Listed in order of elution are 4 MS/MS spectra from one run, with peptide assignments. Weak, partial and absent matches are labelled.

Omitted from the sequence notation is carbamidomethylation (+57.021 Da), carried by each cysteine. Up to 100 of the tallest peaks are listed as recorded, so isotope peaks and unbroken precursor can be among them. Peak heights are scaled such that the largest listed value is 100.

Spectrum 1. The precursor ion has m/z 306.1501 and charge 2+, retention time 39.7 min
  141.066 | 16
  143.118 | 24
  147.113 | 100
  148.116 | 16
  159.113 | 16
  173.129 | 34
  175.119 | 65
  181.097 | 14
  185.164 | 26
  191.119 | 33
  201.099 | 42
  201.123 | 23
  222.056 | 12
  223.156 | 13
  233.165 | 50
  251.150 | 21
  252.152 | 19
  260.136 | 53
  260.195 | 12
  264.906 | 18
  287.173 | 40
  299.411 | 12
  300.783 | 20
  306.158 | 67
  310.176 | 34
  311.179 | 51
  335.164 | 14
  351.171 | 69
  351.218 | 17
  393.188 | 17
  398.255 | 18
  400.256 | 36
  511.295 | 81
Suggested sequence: no confident match
Neutral mass: 610.286 Da

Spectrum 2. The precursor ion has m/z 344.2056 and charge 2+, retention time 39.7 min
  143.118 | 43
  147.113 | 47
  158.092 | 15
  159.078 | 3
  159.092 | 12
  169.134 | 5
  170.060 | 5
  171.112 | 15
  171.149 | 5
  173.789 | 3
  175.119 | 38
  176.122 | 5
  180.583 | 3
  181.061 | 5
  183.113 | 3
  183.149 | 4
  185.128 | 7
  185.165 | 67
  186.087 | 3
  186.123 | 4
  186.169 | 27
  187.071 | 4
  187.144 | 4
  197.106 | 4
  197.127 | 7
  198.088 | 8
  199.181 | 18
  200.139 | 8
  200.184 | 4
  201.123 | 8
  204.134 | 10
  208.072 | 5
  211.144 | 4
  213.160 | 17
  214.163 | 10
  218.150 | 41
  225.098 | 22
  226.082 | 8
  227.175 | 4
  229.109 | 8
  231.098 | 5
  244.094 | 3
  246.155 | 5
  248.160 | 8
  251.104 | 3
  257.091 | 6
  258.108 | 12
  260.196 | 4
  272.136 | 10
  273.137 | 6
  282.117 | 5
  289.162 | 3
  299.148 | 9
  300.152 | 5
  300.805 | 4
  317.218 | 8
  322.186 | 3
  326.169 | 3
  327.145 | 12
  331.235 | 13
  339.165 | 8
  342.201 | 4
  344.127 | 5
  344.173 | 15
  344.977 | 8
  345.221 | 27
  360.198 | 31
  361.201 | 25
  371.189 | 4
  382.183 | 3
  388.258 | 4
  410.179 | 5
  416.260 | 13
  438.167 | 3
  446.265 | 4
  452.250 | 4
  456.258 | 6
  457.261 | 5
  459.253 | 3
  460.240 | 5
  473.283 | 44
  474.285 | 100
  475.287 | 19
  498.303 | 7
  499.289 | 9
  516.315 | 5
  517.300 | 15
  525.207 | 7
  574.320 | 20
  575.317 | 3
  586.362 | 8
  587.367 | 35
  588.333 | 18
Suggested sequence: LGAELGK [0.85] / VADALAK [0.05]
More than one peptide fits the precursor and some of the fragments.
Elemental formula: C30H54N8O10; Calculated mass: 686.3963 Da; Matched intensity: 16%; Bonds covered: 6 of 6; Protein's organism: Rattus norvegicus; Neutral mass: 686.397 Da
Annotation for the first candidate: [(143.118, "a2"), (147.113, "y1"), (171.112, "b2"), (186.123, "y2-H2O"), (204.134, "y2"), (317.218, "y3"), (371.189, "b4"), (446.265, "y4"), (499.289, "y5-H2O"), (517.300, "y5"), (574.320, "y6")]

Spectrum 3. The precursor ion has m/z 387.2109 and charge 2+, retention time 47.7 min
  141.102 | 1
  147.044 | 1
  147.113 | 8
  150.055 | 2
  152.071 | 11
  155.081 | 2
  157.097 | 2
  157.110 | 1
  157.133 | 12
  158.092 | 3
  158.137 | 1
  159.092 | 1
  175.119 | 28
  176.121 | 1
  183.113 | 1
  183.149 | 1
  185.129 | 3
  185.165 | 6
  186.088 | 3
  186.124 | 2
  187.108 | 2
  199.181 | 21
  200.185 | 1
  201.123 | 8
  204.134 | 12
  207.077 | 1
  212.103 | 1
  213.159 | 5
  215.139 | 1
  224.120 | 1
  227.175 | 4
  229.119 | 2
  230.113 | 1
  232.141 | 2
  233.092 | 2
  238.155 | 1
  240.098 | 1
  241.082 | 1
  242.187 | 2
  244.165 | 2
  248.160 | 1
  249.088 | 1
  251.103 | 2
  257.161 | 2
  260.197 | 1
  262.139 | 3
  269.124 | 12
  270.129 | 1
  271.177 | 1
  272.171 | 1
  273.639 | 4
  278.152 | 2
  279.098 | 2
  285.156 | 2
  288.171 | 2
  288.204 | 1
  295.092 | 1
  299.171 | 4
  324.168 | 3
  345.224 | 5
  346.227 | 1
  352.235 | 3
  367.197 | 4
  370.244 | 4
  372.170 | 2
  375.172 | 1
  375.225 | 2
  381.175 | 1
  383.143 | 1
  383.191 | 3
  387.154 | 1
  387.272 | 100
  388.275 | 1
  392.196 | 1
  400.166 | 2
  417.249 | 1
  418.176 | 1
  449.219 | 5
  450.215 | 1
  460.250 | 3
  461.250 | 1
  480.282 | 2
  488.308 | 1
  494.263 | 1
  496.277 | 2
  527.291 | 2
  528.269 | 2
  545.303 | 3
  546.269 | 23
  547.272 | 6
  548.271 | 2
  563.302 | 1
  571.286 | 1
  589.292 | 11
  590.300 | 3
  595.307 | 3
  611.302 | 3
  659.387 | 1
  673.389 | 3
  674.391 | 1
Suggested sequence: ALEDLGR [0.75]
Neutral mass: 772.407 Da
Annotation: [(157.133, "a2"), (158.092, "y1-NH3"), (158.137, "a2 13C"), (175.119, "y1"), (176.121, "y1 13C"), (185.129, "b2"), (232.141, "y2"), (345.224, "y3"), (346.227, "y3 13C"), (460.250, "y4"), (461.250, "y4 13C"), (571.286, "y5-H2O"), (589.292, "y5"), (590.300, "y5 13C")]

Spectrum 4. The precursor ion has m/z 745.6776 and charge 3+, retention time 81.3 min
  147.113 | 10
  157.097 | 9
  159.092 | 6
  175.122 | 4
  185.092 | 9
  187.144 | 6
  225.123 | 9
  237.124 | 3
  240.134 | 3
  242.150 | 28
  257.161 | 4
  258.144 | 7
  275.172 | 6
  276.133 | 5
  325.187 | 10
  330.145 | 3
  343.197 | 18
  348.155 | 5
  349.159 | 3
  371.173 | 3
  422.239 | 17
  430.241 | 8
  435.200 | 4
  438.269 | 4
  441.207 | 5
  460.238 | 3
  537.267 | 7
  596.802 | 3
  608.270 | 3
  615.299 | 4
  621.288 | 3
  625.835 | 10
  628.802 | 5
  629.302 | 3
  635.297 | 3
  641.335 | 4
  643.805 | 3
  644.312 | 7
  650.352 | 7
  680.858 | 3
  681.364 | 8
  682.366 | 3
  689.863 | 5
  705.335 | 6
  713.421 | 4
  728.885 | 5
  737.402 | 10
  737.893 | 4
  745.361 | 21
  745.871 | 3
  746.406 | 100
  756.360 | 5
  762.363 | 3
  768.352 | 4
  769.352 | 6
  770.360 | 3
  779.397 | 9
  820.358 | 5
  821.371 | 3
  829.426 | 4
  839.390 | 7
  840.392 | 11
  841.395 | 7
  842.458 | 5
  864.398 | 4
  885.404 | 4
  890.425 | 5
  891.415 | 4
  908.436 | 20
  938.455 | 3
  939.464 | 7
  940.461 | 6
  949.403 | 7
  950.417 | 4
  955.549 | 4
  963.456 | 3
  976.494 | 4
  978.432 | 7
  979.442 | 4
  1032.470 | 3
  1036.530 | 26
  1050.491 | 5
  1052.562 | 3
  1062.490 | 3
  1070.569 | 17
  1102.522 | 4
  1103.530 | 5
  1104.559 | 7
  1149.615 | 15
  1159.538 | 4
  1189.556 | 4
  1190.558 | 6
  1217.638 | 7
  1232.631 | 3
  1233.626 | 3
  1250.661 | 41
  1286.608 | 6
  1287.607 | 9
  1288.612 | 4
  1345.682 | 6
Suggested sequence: no reliable match
Neutral mass: 2234.011 Da

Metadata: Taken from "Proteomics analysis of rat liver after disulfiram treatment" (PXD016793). Origin (species): Rattus norvegicus. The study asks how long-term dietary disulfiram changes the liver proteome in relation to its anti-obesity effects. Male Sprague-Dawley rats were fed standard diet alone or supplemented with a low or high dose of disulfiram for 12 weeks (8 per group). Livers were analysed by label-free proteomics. Liver homogenized in sodium deoxycholate buffer, reduced/alkylated (TCEP, chloroacetamide), trypsin digested, SDB-RPS StageTip cleanup; nanoLC C18 120 min gradient, Q Exactive HF-X DDA top20 HCD positive mode; MaxQuant LFQ. The sample: strain: Sprague-Dawley; material: liver; treatment: disulfiram; dose: 100 mg/kg body weight; medium: standard diet; time: 12 weeks. The sample was digested using trypsin. The data were collected using HCD fragmentation.